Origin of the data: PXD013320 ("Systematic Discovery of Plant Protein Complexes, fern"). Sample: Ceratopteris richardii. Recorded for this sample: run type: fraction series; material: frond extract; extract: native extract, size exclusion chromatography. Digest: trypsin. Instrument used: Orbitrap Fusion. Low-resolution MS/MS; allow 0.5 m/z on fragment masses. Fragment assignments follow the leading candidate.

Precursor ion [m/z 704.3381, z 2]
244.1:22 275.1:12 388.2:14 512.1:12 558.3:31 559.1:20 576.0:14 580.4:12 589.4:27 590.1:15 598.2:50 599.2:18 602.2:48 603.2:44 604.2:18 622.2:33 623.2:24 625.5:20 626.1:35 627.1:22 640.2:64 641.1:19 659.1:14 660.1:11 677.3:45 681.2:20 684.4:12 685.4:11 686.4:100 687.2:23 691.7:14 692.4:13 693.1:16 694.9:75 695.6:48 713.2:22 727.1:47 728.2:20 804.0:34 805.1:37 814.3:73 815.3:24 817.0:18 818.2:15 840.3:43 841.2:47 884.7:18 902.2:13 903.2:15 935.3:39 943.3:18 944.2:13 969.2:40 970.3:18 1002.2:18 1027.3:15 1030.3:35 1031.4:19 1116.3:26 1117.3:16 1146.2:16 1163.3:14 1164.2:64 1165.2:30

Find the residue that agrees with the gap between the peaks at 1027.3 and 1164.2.
The gap equals 136.9 and corresponds to histidine (H), which has a residue mass of 137.1.

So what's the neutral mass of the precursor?
From (m/z − 1.00728) × 2 we get 1406.662 Da.

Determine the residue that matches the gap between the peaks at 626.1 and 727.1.
The interval measures 101.0 and matches threonine (T), residue mass 101.0.

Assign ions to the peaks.
244.1 → y2
512.1 → y4
626.1 → y5
640.2 → y10(2+)
681.2 → b6
694.9 → parent-H2O(2+)
727.1 → y6
728.2 → y6 M+1
840.3 → y7
969.2 → y8
970.3 → y8 M+1
1027.3 → b9
1116.3 → y9
1117.3 → y9 M+1
1146.2 → b10-H2O
1164.2 → b10
1165.2 → b10 M+1

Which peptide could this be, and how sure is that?
GAYFELTNMHPK
Confidence in the match: 0.99

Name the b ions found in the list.
b6, b9 and b10.